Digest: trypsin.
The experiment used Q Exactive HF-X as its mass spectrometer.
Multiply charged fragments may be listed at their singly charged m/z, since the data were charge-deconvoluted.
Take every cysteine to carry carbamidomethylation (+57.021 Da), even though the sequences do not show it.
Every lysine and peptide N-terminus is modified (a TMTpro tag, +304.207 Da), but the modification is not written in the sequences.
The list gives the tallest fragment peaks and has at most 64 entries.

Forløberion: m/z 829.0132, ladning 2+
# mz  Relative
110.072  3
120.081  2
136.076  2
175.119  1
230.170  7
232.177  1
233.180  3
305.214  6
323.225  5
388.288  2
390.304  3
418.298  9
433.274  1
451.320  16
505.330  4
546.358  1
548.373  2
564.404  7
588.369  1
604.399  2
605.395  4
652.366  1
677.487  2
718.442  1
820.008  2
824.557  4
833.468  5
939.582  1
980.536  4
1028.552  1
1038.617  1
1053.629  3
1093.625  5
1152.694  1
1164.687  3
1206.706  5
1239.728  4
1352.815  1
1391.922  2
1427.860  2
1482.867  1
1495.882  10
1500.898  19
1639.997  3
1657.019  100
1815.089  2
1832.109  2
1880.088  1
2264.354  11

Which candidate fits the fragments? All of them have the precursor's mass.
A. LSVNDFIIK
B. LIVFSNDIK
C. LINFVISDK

A; LSVNDFIIK.

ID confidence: 99%
Explained peaks:
parent: 1657.019
y1: 451.320
b1: 418.298
y2: 564.404
intact tag: 305.214
b5: 833.468
b7: 1093.625
b8: 1206.706
y4: 824.557
b2: 505.330
b6: 980.536
y8: 1239.728
y6: 1053.629
a1: 390.304
parent-H2O^2: 820.008
y3: 677.487
F immonium: 120.081
b3: 604.399
b4: 718.442
y5: 939.582
y7: 1152.694